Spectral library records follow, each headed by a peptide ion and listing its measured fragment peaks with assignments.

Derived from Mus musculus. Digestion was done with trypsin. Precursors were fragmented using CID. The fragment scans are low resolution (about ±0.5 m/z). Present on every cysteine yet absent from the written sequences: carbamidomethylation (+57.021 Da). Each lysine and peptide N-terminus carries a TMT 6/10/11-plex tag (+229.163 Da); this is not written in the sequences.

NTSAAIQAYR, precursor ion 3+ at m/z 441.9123
mz=175.03 int=33 = y1
mz=230.08 int=41
mz=248.05 int=38
mz=268.98 int=60
mz=293.20 int=88
mz=301.91 int=27
mz=325.69 int=102 = y5(2+)
mz=337.87 int=480 = y2
mz=339.29 int=23
mz=352.78 int=27
mz=361.20 int=106 = y6(2+)
mz=374.34 int=25
mz=376.24 int=30
mz=379.12 int=32
mz=380.08 int=45
mz=382.40 int=26
mz=389.25 int=35
mz=393.41 int=25
mz=394.18 int=999 = b6(2+)
mz=396.69 int=53
mz=406.28 int=59
mz=407.27 int=86
mz=409.11 int=278 = y3
mz=410.18 int=40 = y3+i
mz=413.70 int=61
mz=415.47 int=107
mz=416.99 int=162 = a2
mz=420.66 int=486
mz=424.06 int=110
mz=425.15 int=23
mz=426.27 int=23
mz=427.56 int=31
mz=431.12 int=31
mz=432.64 int=103
mz=433.33 int=158
mz=434.59 int=42
mz=435.74 int=173 = precursor-H2O(3+)
mz=437.05 int=26
mz=437.75 int=83
mz=458.09 int=77
mz=464.48 int=25
mz=484.61 int=25
mz=493.68 int=429 = b8(2+)
mz=494.77 int=28
mz=505.85 int=29
mz=513.29 int=30
mz=531.78 int=38
mz=535.53 int=41
mz=536.32 int=42
mz=537.07 int=548 = y4
mz=538.28 int=127
mz=574.99 int=81 = b9(2+) or a4
mz=584.69 int=117
mz=586.35 int=32
mz=603.07 int=128 = b4
mz=604.13 int=32 = b4+i
mz=649.91 int=69
mz=674.08 int=275 = b5
mz=675.06 int=54 = b5+i
mz=720.96 int=43
mz=726.03 int=33
mz=727.92 int=31
mz=787.05 int=22
mz=787.79 int=24
ID confidence: very high

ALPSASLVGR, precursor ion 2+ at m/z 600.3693
mz=230.13 int=173
mz=273.08 int=70 = a1
mz=301.09 int=318 = b1
mz=331.05 int=38 = y3
mz=369.61 int=62
mz=376.11 int=100
mz=386.15 int=130 = a2
mz=414.20 int=584 = b2
mz=426.13 int=63 = y4-H2O
mz=464.89 int=91
mz=506.90 int=48
mz=538.11 int=44
mz=543.33 int=65
mz=546.59 int=55
mz=547.51 int=999
mz=548.63 int=58
mz=550.27 int=38
mz=558.56 int=41
mz=563.14 int=40
mz=565.24 int=259
mz=567.96 int=97
mz=570.38 int=612
mz=572.11 int=40
mz=573.79 int=397
mz=578.17 int=60
mz=579.04 int=166
mz=580.32 int=91 = b4-H2O
mz=581.81 int=123
mz=582.77 int=99
mz=584.32 int=67 = y6-H2O
mz=585.28 int=292
mz=586.63 int=95
mz=588.03 int=55
mz=588.85 int=57
mz=590.73 int=73
mz=591.36 int=455 = precursor-H2O(2+)
mz=594.45 int=272
mz=625.64 int=42
mz=629.82 int=45
mz=637.52 int=39
mz=655.97 int=74
mz=661.49 int=40
mz=669.05 int=89 = b5
mz=670.19 int=47 = b5+i
mz=671.63 int=51
mz=694.28 int=53
mz=701.03 int=38
mz=710.56 int=41
mz=738.24 int=141 = b6-H2O
mz=756.48 int=132 = b6
mz=769.07 int=41
mz=786.19 int=930 = y8
mz=787.20 int=106 = y8+i
mz=841.17 int=83
mz=869.27 int=163 = b7
mz=899.19 int=224 = y9
mz=968.28 int=94 = b8
mz=970.23 int=125
mz=1025.37 int=76 = b9
mz=1041.20 int=96
mz=1042.24 int=150
mz=1043.20 int=103
mz=1044.25 int=99
mz=1045.27 int=151
ID confidence: very high

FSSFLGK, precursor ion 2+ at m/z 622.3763
mz=230.18 int=359
mz=376.29 int=421 = y1
mz=377.16 int=538 = b1
mz=431.27 int=168
mz=433.23 int=650 = y2
mz=464.09 int=372 = b2
mz=468.98 int=193
mz=473.16 int=247
mz=540.26 int=207
mz=546.29 int=321 = y3
mz=549.40 int=189
mz=551.19 int=289 = b3
mz=558.26 int=199
mz=564.98 int=611
mz=572.35 int=192
mz=576.91 int=174
mz=581.74 int=236
mz=587.21 int=395
mz=591.08 int=312
mz=601.23 int=817
mz=602.12 int=292
mz=604.68 int=821
mz=605.69 int=530
mz=607.15 int=693
mz=608.15 int=268
mz=609.45 int=527
mz=611.10 int=441
mz=611.91 int=200
mz=613.19 int=894 = precursor-H2O(2+)
mz=614.97 int=388
mz=615.70 int=205
mz=616.42 int=428
mz=633.95 int=297
mz=640.13 int=182
mz=646.71 int=640
mz=650.28 int=248
mz=652.34 int=242
mz=654.37 int=308
mz=659.35 int=999
mz=668.10 int=177
mz=689.22 int=188
mz=693.25 int=177 = y4
mz=694.44 int=174
mz=697.13 int=204
mz=698.19 int=546 = b4
mz=733.85 int=169
mz=738.55 int=705
mz=763.10 int=196
mz=769.23 int=317
mz=774.96 int=524
mz=780.18 int=415 = y5
mz=781.02 int=232 = y5+i
mz=793.63 int=169
mz=795.83 int=216
mz=811.24 int=379 = b5
mz=812.76 int=934
mz=827.20 int=208
mz=867.29 int=661 = y6
mz=886.48 int=175
mz=1014.37 int=342
mz=1085.38 int=349
mz=1086.76 int=746
mz=1088.37 int=415
mz=1089.33 int=345
ID confidence: very high

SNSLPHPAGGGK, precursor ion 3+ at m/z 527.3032
mz=207.07 int=59
mz=235.21 int=47
mz=288.22 int=76
mz=290.05 int=79
mz=300.06 int=59
mz=358.20 int=748 = y6(2+) or y1-H2O
mz=358.88 int=74
mz=364.85 int=53
mz=376.31 int=101 = y1
mz=390.14 int=59
mz=419.19 int=93
mz=419.98 int=109
mz=433.31 int=745 = y2 or b6(2+)
mz=438.22 int=159
mz=445.19 int=79
mz=446.27 int=52
mz=448.78 int=127
mz=469.11 int=120
mz=473.16 int=64
mz=475.05 int=591 = y8(2+)
mz=481.66 int=115 = b7(2+)
mz=482.87 int=108
mz=484.25 int=160
mz=487.15 int=52
mz=490.13 int=107 = y3 or a3
mz=491.15 int=195
mz=492.42 int=999
mz=494.32 int=97
mz=495.35 int=186
mz=497.38 int=76
mz=499.24 int=119
mz=500.05 int=58
mz=501.05 int=610
mz=502.56 int=90
mz=503.38 int=88
mz=505.78 int=831
mz=506.95 int=88
mz=507.76 int=92
mz=509.35 int=580
mz=511.03 int=61
mz=511.95 int=60
mz=512.86 int=47
mz=515.35 int=104
mz=516.19 int=98
mz=517.24 int=634 = b8(2+)
mz=518.47 int=580
mz=521.25 int=448 = precursor-H2O(3+)
mz=522.64 int=171
mz=545.90 int=176 = b9(2+)
mz=547.39 int=458 = y4
mz=581.71 int=79
mz=603.01 int=57 = b11(2+)
mz=618.25 int=116 = y5
mz=631.13 int=403 = b4
mz=632.25 int=59
mz=645.98 int=105
mz=646.70 int=122
mz=711.68 int=67
mz=713.03 int=108
mz=715.31 int=663 = y6
mz=716.44 int=58 = y6+i
mz=765.09 int=54
mz=865.33 int=486 = b6
mz=866.40 int=67 = b6+i
ID confidence: very high

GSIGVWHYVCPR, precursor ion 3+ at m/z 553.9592
mz=376.33 int=60
mz=415.23 int=45
mz=416.23 int=490 = y6(2+)
mz=419.24 int=50
mz=432.11 int=129 = y3
mz=447.18 int=140
mz=448.38 int=61
mz=450.99 int=70
mz=458.50 int=76
mz=461.21 int=60
mz=469.71 int=276
mz=470.52 int=52
mz=473.35 int=205
mz=483.81 int=742 = b7(2+)
mz=491.66 int=60
mz=493.78 int=64
mz=500.47 int=46
mz=501.16 int=54
mz=502.15 int=45
mz=504.67 int=370
mz=509.23 int=215 = y7(2+)
mz=510.94 int=47
mz=516.39 int=550
mz=518.64 int=45
mz=521.20 int=112
mz=525.99 int=107
mz=529.25 int=66
mz=531.11 int=459 = y4
mz=531.75 int=57
mz=532.67 int=365
mz=536.46 int=140
mz=537.11 int=46
mz=538.76 int=136
mz=540.02 int=328
mz=541.74 int=86
mz=544.26 int=157 = b4
mz=545.21 int=237
mz=546.50 int=105
mz=547.80 int=266
mz=549.06 int=62
mz=565.40 int=336 = b8(2+)
mz=582.93 int=58
mz=588.81 int=198
mz=609.92 int=107
mz=612.43 int=109
mz=614.98 int=199 = b9(2+)
mz=618.86 int=130
mz=642.06 int=51
mz=643.34 int=550 = b5
mz=675.26 int=82
mz=687.40 int=74 = y11(2+)
mz=694.28 int=999 = y5
mz=739.90 int=72
mz=751.43 int=47
mz=752.62 int=50
mz=809.87 int=72
mz=829.29 int=511 = b6
mz=830.29 int=52 = b6+i
mz=831.18 int=232 = y6
mz=832.33 int=57 = y6+i
mz=877.27 int=48
mz=948.29 int=49
mz=949.20 int=51
mz=952.40 int=59
ID confidence: very high

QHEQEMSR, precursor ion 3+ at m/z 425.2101
mz=158.17 int=33
mz=175.10 int=188 = y1
mz=223.23 int=81
mz=225.54 int=24
mz=234.26 int=175
mz=240.12 int=80
mz=248.22 int=186 = b2(2+)
mz=251.16 int=36
mz=262.17 int=160 = y2
mz=298.86 int=108
mz=312.77 int=563 = b3(2+)
mz=316.77 int=31
mz=321.32 int=53
mz=325.81 int=34 = y5(2+)
mz=355.30 int=74
mz=358.32 int=111 = b1
mz=359.42 int=51
mz=360.12 int=99
mz=362.72 int=57
mz=369.10 int=92
mz=369.95 int=23
mz=371.66 int=184
mz=372.64 int=414
mz=376.07 int=50
mz=376.82 int=384 = b4(2+)
mz=381.41 int=78
mz=382.95 int=23
mz=386.52 int=45
mz=389.14 int=32
mz=390.20 int=400 = y6(2+)
mz=392.27 int=254
mz=393.14 int=309 = y3
mz=394.04 int=65 = y3+i
mz=395.00 int=60
mz=398.75 int=66
mz=400.01 int=25
mz=403.43 int=30
mz=404.75 int=25
mz=407.15 int=346
mz=408.41 int=192
mz=413.68 int=158
mz=415.26 int=31
mz=416.20 int=181
mz=416.87 int=39
mz=419.40 int=999 = precursor-H2O(3+)
mz=441.23 int=192 = b5(2+)
mz=458.72 int=44 = y7(2+)
mz=467.33 int=37 = a2
mz=495.28 int=540 = b2
mz=496.27 int=74 = b2+i
mz=504.39 int=28
mz=506.73 int=70 = b6(2+)
mz=512.13 int=27
mz=522.16 int=364 = y4
mz=523.14 int=71 = y4+i
mz=536.36 int=23
mz=541.27 int=32
mz=550.26 int=33 = b7(2+)
mz=559.62 int=33
mz=624.18 int=87 = b3
mz=632.07 int=24
mz=633.20 int=56
mz=650.39 int=363 = y5
mz=779.16 int=97 = y6
ID confidence: very high